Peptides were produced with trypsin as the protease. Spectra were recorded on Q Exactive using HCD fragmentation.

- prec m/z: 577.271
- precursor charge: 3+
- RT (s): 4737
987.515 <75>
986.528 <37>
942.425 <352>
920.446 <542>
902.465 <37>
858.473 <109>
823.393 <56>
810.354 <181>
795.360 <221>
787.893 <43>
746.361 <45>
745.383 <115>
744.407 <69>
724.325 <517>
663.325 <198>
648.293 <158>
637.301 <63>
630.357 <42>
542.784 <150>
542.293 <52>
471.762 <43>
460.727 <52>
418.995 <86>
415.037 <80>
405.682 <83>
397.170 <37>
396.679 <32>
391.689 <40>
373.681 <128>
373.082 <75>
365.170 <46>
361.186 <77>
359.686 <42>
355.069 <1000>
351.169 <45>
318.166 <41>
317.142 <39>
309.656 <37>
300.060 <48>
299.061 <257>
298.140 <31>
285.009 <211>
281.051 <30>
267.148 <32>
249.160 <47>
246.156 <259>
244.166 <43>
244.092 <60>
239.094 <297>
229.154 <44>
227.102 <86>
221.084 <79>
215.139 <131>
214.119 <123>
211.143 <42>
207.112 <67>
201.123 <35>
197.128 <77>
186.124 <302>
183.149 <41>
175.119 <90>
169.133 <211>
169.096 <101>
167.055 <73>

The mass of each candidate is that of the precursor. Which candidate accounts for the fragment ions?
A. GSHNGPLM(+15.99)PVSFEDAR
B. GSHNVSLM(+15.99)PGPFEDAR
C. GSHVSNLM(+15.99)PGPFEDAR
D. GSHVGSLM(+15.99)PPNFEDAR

A
Matching the b and y ions to the spectrum gives 10 for A, 4 for B, 4 for C and 4 for D.

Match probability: 0.99
Peak annotations:
y1: 175.119
y2: 246.156
y3: 361.186
y6: 724.325
y7: 823.393
y8: 920.446
y8 2+: 460.727
b7: 663.325
b8: 810.354
b8 2+: 405.682
b8-CH4SO: 746.361
b8-H2O 2+: 396.679
b8-NH3 2+: 397.170